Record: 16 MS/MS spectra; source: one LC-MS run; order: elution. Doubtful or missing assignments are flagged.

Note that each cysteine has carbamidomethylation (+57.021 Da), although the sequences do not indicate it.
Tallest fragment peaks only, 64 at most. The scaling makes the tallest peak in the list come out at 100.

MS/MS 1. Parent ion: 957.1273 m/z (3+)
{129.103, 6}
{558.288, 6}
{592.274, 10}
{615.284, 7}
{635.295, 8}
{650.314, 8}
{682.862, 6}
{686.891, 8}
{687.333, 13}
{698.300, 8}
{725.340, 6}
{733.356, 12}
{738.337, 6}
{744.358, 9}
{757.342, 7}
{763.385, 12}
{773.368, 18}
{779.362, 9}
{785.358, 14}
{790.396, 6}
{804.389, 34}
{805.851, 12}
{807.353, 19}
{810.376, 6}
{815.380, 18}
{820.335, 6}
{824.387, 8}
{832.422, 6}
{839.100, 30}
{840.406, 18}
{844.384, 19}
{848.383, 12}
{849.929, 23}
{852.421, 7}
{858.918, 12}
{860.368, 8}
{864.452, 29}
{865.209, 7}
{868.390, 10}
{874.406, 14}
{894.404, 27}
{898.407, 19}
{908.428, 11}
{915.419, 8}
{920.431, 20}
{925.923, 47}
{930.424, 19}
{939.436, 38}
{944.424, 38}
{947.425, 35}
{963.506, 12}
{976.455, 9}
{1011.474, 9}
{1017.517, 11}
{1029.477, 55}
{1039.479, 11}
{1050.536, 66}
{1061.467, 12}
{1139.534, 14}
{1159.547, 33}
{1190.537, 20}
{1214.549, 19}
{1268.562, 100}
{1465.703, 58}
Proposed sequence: AAATKDEENVCTIGDDKSVTLNSTSNK selected as M+1 (prob. 0.90)
Measured neutral mass: 2868.360 Da (M+1 peak)
Interpreted peaks:
y1-H2O	129.103
b6	558.288
y6	650.314
b7	687.333
y14^2	733.356
y7	763.385
y16^2	840.406
y8	864.452
y17^2	920.431
b9	930.424
b18-H2O^2	944.424
y9	963.506
b10-H2O	1011.474
b10	1029.477
y10	1050.536
y14	1465.703

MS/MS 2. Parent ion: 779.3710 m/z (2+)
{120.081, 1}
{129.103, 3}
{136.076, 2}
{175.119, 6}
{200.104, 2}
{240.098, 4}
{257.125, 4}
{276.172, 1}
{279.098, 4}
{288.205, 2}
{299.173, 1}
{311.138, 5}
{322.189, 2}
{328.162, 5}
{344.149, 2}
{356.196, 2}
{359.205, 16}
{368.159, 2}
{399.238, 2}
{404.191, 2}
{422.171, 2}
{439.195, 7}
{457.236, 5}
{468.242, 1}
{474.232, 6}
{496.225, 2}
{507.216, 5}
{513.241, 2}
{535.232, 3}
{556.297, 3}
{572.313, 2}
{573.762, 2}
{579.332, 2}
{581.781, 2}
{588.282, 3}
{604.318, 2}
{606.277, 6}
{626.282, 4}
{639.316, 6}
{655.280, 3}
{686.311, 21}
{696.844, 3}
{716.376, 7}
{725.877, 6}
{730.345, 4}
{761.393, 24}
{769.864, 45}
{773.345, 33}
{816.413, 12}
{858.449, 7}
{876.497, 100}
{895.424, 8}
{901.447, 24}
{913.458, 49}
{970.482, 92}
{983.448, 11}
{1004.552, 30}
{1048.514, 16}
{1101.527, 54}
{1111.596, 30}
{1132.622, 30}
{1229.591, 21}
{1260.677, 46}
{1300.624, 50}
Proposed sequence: QQAQMGPPLAMGGDR selected as M+1 (prob. 0.99)
Measured neutral mass: 1556.727 Da (M+1 peak)
Interpreted peaks:
y1	175.119
internal QA	200.104
b2-NH3	240.098
b2	257.125
b3-NH3	311.138
b3	328.162
y4	404.191
b4-NH3	439.195
y9^2	457.236
y5	535.232
y6	606.277
b6-H2O	626.282
precursor-H2O^2	769.864
y8	816.413
y9	913.458
y10	970.482
y11	1101.527
y12	1229.591
y13	1300.624

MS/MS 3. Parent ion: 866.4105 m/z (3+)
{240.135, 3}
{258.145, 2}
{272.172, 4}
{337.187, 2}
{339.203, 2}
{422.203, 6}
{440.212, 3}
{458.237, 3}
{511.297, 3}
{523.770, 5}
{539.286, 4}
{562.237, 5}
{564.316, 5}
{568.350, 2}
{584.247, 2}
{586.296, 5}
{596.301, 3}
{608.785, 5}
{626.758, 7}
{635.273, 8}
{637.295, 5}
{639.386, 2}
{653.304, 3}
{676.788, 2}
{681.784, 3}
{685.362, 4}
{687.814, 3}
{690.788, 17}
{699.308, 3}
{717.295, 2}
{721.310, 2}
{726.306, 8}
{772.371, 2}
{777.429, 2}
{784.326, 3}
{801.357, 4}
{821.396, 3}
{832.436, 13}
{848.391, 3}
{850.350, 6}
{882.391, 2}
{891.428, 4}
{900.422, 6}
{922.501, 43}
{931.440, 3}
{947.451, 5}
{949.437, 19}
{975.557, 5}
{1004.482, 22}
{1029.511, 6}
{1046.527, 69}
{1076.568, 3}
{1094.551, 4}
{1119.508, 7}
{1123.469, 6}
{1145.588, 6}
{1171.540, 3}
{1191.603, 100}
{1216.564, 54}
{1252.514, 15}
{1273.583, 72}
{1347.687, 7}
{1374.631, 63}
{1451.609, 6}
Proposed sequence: YAPM(ox)ADGQGGQDIMKWQCKIPGK selected as M+2 (prob. 0.15); YAPMADGQGGQDIM(ox)KWQCKIPGK selected as M+2 (prob. 0.10); another sequence or form (prob. 0.75)
Measured neutral mass: 2596.210 Da (M+2 peak)
Interpreted peaks (first sequence):
y9-NH3^2	564.316
y6-NH3	685.362
b8	850.350
y22^2	1216.564
b14	1451.609

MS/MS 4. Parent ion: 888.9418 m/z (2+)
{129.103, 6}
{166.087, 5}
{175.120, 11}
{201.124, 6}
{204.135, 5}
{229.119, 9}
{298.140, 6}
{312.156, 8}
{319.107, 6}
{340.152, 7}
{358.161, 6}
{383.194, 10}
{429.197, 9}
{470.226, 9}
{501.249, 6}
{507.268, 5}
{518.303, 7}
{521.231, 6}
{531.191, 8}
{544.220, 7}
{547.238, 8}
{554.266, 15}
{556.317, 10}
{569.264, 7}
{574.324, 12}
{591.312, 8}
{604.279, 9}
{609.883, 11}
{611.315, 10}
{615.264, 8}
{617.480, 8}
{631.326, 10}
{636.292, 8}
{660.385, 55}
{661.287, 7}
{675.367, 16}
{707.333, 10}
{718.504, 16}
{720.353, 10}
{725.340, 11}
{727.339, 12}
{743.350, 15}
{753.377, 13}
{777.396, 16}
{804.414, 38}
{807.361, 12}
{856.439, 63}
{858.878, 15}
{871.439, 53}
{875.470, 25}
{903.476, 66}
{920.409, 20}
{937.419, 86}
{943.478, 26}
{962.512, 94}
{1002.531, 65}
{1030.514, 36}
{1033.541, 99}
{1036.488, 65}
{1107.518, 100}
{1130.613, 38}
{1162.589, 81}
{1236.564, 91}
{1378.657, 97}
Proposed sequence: VESACVQVVETGELAGK selected as M+1 (prob. 0.85); another sequence or form (prob. 0.15)
Measured neutral mass: 1775.869 Da (M+1 peak)
Interpreted peaks:
y1-H2O	129.103
a2	201.124
y2	204.135
b2	229.119
b3-H2O	298.140
y6-H2O	556.317
y6	574.324
y7	675.367
y8	804.414
y9	903.476
y10	1002.531
y11	1130.613
Another precursor seems to contribute: SLPTSEEASSQPFLQR, charge 2, m/z 888.94; its peaks: y1 175.120, y5 660.385, y7 875.470, y8 962.512, y9 1033.541, y10 1162.589, y12 1378.657

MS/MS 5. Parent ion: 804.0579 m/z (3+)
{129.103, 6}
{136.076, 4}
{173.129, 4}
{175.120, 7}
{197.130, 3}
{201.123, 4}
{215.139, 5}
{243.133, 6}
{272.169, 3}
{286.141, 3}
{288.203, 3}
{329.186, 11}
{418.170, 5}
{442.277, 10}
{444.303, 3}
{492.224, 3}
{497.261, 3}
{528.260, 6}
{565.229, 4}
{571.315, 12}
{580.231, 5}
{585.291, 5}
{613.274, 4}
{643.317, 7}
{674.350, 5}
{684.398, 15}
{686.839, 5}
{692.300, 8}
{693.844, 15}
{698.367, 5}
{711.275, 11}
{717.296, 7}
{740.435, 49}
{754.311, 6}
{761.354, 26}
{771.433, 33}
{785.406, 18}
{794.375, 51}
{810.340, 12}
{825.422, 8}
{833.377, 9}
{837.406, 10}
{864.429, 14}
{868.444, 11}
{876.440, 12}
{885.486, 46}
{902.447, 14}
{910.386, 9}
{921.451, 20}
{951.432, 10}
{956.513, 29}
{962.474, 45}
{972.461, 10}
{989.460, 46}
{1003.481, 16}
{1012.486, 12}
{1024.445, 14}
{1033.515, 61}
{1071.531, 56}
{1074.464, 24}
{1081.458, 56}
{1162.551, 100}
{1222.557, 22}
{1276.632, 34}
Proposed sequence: EIIPHSGEGTSTEDANSLELGPR selected as M+1 (prob. 0.90)
Measured neutral mass: 2409.152 Da (M+1 peak)
Interpreted peaks:
y1	175.120
a2	215.139
b2	243.133
y2	272.169
y4	442.277
y5	571.315
y6	684.398
y7	771.433
y8-NH3	868.444
y8	885.486
b9-H2O	902.447
y9	956.513
b10-H2O	1003.481
y10	1071.531

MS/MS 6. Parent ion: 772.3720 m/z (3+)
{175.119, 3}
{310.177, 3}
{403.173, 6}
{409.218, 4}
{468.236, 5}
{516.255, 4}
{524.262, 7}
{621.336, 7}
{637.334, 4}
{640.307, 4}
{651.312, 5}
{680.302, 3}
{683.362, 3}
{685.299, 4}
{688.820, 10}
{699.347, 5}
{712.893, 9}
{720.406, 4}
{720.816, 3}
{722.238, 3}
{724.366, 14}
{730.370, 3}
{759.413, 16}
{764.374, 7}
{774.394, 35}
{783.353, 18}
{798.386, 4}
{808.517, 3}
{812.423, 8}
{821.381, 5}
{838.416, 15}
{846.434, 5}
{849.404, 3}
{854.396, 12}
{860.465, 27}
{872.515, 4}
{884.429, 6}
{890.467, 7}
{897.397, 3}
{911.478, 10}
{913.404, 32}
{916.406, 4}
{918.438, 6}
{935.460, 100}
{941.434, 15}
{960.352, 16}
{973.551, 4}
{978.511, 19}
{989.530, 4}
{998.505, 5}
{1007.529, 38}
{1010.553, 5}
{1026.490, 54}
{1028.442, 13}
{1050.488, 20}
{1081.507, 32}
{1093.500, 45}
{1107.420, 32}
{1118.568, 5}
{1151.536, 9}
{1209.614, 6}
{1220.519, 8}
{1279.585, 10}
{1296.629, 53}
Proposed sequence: PVSTVHVSGNWTDPNSLDAYR (prob. 0.99)
Measured neutral mass: 2314.094 Da
Interpreted peaks:
y1	175.119
y3	409.218
y8^2	468.236
b6	621.336
y5	637.334
b7	720.406
y6	724.366
y7-NH3	821.381
y7	838.416
y8-NH3	918.438
y8	935.460
b10	978.511
y9	1050.488
y10	1151.536

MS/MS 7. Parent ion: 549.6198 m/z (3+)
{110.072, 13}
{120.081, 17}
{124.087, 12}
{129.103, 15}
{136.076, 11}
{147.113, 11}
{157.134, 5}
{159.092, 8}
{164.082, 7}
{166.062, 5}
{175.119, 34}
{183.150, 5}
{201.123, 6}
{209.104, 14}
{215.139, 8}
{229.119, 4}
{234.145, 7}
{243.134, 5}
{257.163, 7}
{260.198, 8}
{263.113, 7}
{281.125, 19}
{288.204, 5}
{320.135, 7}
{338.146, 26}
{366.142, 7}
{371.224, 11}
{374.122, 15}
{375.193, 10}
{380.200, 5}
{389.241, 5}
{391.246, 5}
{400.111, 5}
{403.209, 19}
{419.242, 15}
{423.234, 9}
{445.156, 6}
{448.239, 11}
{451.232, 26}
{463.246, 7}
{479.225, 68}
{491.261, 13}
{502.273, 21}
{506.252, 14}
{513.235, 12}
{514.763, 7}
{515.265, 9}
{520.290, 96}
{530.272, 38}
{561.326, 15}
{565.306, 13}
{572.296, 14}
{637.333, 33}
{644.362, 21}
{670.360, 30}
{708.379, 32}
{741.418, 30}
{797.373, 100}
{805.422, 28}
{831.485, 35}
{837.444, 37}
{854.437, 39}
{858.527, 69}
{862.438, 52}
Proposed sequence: LADEELLGPM(ox)LDVSK selected as M+1 (prob. 0.75); another sequence or form (prob. 0.25)
Measured neutral mass: 1645.838 Da (M+1 peak)
Interpreted peaks:
y1-H2O	129.103
y1	147.113
a2	157.134
y2	234.145
y7^2	403.209
y4	448.239
y5	561.326
y6-CH4SO	644.362
y7-CH4SO	741.418
y7	805.422
y8	862.438

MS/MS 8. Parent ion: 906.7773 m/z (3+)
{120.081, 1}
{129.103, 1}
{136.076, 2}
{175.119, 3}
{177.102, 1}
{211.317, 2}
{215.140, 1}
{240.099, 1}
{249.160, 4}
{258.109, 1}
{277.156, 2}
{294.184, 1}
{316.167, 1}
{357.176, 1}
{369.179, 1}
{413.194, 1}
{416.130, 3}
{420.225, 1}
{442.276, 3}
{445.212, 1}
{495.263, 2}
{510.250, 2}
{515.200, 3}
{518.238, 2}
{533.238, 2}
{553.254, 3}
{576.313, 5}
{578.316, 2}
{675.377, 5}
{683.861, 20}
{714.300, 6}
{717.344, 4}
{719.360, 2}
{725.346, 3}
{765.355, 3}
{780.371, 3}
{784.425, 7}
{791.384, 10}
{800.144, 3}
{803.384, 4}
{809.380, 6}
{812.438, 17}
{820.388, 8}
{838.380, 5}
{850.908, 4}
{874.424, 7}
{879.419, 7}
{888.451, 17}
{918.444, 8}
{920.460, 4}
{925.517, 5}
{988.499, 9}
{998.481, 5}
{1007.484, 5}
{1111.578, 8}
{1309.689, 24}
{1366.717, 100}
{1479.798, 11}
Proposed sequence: GFEQACSAGEVTIGPTGEIHVSSNLR selected as M+2 (prob. 0.90)
Measured neutral mass: 2717.310 Da (M+2 peak)
Interpreted peaks:
immonium F	120.081
y1	175.119
a2	177.102
internal TI	215.140
internal EQ-H2O	240.099
internal EQ	258.109
internal AGEV	357.176
b5	533.238
y5	576.313
y6	675.377
y13^2	683.861
y7	812.438
y8	925.517
y10	1111.578
y12	1309.689
y13	1366.717
y14	1479.798

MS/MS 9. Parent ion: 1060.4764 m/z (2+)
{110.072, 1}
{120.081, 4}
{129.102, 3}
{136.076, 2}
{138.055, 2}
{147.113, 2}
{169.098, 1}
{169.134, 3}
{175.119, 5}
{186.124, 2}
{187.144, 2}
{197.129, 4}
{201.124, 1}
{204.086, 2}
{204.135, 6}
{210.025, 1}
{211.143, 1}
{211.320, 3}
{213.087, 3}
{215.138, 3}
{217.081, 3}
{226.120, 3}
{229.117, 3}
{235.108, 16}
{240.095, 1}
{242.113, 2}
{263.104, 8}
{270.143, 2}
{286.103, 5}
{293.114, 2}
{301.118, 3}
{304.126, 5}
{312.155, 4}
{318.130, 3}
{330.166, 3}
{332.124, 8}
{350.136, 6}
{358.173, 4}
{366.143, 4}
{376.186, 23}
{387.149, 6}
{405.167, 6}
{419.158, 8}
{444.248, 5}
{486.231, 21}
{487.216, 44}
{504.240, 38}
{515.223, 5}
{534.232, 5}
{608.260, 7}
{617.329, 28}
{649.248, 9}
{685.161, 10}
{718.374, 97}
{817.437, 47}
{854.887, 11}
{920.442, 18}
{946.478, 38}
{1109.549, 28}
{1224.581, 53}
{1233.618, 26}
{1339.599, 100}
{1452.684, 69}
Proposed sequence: DFSSETLDDYEVTIQGDGK selected as M+1 (prob. 0.99)
Measured neutral mass: 2118.938 Da (M+1 peak)
Interpreted peaks:
immonium F	120.081
y1-H2O	129.102
immonium Y	136.076
y1	147.113
y2-H2O	186.124
internal TL-CO	187.144
internal TL-H2O	197.129
internal VT	201.124
y2	204.135
internal TL	215.138
internal SE	217.081
internal LD	229.117
a2	235.108
b2	263.104
internal YE	293.114
internal TLD-H2O	312.155
internal SET	318.130
internal TLD	330.166
b3-H2O	332.124
b3	350.136
y4-H2O	358.173
y4	376.186
b4-H2O	419.158
y5-H2O	486.231
y5-NH3	487.216
y5	504.240
y6	617.329
b6-H2O	649.248
y7	718.374
y8	817.437
y9	946.478
y10	1109.549
y11	1224.581
y12	1339.599
y13	1452.684

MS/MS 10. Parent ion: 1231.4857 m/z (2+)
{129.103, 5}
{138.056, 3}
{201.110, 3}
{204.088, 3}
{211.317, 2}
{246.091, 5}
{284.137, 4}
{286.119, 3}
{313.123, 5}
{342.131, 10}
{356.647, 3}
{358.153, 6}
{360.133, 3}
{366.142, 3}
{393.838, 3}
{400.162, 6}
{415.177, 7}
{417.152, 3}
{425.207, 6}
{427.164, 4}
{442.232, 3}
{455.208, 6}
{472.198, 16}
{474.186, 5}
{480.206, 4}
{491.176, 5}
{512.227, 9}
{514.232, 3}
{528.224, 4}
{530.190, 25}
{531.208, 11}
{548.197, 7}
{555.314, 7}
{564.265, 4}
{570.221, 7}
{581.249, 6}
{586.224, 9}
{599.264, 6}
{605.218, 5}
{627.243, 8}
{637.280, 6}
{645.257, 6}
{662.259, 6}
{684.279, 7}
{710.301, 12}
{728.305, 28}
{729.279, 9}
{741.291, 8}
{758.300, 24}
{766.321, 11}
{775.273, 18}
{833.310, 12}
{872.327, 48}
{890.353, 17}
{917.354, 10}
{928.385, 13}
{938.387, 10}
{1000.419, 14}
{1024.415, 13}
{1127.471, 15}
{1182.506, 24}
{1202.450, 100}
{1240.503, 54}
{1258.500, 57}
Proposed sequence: EEKPDEPMGGGMPMGGMGGGMGGMY selected as M+2 (prob. 0.90)
Measured neutral mass: 2460.957 Da (M+2 peak)
Interpreted peaks:
internal MGG	246.091
y2	313.123
internal PDE	342.131
internal PMGGG	400.162
y4	427.164
internal PMGGM	474.186
internal PMGGGM	531.208
internal PDEPM	570.221
b5-H2O	581.249
b5	599.264
internal PDEPMG	627.243
b6-H2O	710.301
b6	728.305
y8	729.279
b8-H2O	938.387
b11	1127.471
y13	1202.450
b12-H2O	1240.503
b12	1258.500

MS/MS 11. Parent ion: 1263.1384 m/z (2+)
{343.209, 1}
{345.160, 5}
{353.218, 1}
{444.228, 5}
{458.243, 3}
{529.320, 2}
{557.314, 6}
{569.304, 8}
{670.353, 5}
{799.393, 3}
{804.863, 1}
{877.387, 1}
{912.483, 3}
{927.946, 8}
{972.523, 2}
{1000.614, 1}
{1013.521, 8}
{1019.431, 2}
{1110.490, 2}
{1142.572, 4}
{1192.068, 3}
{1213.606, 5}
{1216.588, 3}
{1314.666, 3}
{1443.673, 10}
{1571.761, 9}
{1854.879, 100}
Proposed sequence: VIICALPGEQETAETLETPEAPR selected as M+1 (prob. 0.99)
Measured neutral mass: 2524.262 Da (M+1 peak)
Interpreted peaks:
y3	343.209
internal ICA	345.160
internal IICA	458.243
a5	529.320
b5	557.314
y5	569.304
y6	670.353
y7	799.393
y8	912.483
y17^2	927.946
y9	1013.521
y10	1142.572
y11	1213.606
y12	1314.666
y13	1443.673
y14	1571.761

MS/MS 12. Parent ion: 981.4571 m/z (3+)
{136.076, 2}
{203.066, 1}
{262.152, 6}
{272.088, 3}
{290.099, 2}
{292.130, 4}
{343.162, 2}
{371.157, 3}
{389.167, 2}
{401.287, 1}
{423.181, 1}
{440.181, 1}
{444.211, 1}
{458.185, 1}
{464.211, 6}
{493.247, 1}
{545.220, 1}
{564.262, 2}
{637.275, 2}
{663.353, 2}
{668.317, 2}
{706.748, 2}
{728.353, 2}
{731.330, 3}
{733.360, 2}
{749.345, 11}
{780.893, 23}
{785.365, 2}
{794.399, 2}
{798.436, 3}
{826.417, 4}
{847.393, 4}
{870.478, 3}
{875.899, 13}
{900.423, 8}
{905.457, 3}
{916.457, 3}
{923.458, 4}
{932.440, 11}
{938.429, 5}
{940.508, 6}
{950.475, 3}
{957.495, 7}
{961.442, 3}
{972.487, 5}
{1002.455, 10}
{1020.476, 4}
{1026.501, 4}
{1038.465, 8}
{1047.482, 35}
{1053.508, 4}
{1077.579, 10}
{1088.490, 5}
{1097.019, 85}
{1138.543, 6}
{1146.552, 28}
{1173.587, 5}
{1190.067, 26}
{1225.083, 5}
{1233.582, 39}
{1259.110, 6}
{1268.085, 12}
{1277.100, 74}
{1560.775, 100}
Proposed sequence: SDSVSSSVVETLGQTSELDRDGLDSDSR selected as M+1 (prob. 0.99)
Measured neutral mass: 2941.349 Da (M+1 peak)
Interpreted peaks:
b2	203.066
y2	262.152
b3-H2O	272.088
b3	290.099
b4-H2O	371.157
b4	389.167
b5-H2O	458.185
y4	464.211
b6-H2O	545.220
y15^2	847.393
y16^2	875.899
y17^2	932.440
y9-H2O	1002.455
y9	1020.476
y19^2	1047.482
b21-NH3^2	1088.490
b21^2	1097.019
y21^2	1146.552
y22^2	1190.067
y23-NH3^2	1225.083
y23^2	1233.582
y24-H2O^2	1268.085
y24^2	1277.100

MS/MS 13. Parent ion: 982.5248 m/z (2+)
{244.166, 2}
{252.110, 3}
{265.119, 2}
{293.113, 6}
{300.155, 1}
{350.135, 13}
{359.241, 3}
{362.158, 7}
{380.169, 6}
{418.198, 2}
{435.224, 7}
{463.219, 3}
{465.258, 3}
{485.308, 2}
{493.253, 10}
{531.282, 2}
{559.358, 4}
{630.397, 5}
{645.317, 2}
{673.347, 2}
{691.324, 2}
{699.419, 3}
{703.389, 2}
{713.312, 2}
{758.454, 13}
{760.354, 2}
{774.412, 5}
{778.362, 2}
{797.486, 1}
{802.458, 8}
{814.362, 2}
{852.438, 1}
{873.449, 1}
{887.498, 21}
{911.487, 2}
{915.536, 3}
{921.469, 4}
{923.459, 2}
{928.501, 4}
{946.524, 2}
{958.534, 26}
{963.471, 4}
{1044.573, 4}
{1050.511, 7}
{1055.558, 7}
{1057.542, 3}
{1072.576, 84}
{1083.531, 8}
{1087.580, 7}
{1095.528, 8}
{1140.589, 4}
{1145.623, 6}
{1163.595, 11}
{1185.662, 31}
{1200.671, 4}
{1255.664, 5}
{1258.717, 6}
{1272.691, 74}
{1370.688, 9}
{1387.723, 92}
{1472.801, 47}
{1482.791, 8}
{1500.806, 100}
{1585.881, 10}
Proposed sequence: YEGILDSINAEQATVALR selected as M+1 (prob. 0.90)
Measured neutral mass: 1963.035 Da (M+1 peak)
Interpreted peaks:
a2	265.119
b2	293.113
internal EGI	300.155
b3	350.135
y3	359.241
a4	435.224
b4	463.219
y5	559.358
y6	630.397
y7	758.454
b7-H2O	760.354
b7	778.362
y8	887.498
y9	958.534
y10-NH3	1055.558
y10	1072.576
y11	1185.662
y12-NH3	1255.664
y12	1272.691
y13-NH3	1370.688
y13	1387.723
y14-H2O	1482.791
y14	1500.806

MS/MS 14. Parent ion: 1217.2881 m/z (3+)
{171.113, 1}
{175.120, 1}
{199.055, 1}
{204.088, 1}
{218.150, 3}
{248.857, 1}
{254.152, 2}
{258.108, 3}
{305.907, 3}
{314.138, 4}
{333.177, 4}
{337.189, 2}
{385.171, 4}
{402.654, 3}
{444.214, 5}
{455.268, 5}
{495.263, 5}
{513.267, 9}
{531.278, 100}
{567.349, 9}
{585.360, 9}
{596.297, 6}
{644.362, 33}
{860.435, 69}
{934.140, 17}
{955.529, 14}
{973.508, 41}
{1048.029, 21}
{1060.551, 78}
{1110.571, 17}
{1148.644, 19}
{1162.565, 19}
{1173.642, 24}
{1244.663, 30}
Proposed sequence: VALTSLVDGSLAAVAAEQEDNGEYALSISELPTDAK selected as M+2 (prob. 0.75); VALTSLVDGSLAAVAAEQEDN(deam)GEYALSISELPTDAK selected as M+1 (prob. 0.15)
Measured neutral mass: 3648.842 Da (M+2 peak)
Interpreted peaks (first sequence):
b2	171.113
y2	218.150
internal EQ	258.108
y3	333.177
internal PTDA	385.171
y5-H2O	513.267
y5	531.278
b6-H2O	567.349
b6	585.360
y6	644.362
y8	860.435
y10	1060.551
y11	1173.642
y12	1244.663

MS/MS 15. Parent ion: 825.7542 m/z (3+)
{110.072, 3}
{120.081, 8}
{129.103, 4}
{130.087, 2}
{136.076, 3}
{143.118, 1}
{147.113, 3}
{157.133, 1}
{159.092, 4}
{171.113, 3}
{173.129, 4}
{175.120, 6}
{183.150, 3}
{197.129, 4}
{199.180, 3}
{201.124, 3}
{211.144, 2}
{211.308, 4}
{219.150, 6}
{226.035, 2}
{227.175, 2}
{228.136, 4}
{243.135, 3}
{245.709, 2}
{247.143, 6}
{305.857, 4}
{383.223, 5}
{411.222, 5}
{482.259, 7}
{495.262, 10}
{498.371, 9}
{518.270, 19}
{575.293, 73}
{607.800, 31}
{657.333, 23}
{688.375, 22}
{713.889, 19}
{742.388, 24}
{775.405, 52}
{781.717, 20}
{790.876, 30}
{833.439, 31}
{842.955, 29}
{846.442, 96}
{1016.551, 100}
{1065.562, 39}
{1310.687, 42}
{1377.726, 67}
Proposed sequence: VGASDGPALIM(ox)DAMLGIASLGGASGAR selected as M+1 (prob. 0.55); VGASDGPALIMDAM(ox)LGIASLGGASGAR selected as M+1 (prob. 0.35)
Measured neutral mass: 2474.241 Da (M+1 peak)
Interpreted peaks (first sequence):
a2	129.103
internal LG-CO	143.118
internal LG	171.113
internal SL-CO	173.129
y1	175.120
internal LI-CO	199.180
internal SL	201.124
internal LI	227.175
b3	228.136
y6	518.270
y7	575.293
internal PALIM(ox)D	657.333
y8	688.375
y9	775.405
y10	846.442
y12	1016.551

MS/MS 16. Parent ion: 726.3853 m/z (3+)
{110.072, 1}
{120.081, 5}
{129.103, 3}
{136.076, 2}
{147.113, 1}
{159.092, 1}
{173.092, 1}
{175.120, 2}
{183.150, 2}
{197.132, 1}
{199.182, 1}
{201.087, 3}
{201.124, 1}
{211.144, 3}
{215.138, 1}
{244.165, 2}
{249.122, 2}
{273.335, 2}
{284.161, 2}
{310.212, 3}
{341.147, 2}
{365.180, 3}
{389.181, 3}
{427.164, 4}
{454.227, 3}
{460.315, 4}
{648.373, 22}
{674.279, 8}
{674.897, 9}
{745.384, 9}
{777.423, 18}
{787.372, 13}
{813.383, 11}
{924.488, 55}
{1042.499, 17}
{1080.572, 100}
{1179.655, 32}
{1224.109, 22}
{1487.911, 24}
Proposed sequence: EALSAWEPLVGVFEGMTVLK selected as M+1 (prob. 0.90)
Measured neutral mass: 2176.134 Da (M+1 peak)
Interpreted peaks:
immonium F	120.081
y1-H2O	129.103
y1	147.113
immonium W	159.092
a2	173.092
internal PL-CO	183.150
b2	201.087
internal LS	201.124
internal PL	211.144
internal PLV	310.212
b5-H2O	454.227
y4	460.315
y6	648.373
y7	777.423
b7	787.372
y8	924.488
y10	1080.572
y11	1179.655

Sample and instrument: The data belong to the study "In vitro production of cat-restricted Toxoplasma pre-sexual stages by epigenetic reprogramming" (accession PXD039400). Species listed for the study: Homo sapiens and Toxoplasma gondii RH. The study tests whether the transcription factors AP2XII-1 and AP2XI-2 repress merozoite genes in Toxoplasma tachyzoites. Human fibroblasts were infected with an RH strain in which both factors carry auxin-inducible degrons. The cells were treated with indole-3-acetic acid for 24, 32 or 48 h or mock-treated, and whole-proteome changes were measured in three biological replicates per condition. Sample details: strain: RH AP2XII-1 mAID / AP2XI-2 mAID; material: infected human foreskin fibroblast cells; genotype: AP2XII-1 and AP2XI-2 conditional double knockdown (auxin-inducible degron); treatment: indole-3-acetic acid (AP2 depletion); time: 48 h; medium: DMEM with 10% fetal bovine serum. Digestion was done with trypsin. The data come from Q Exactive HF.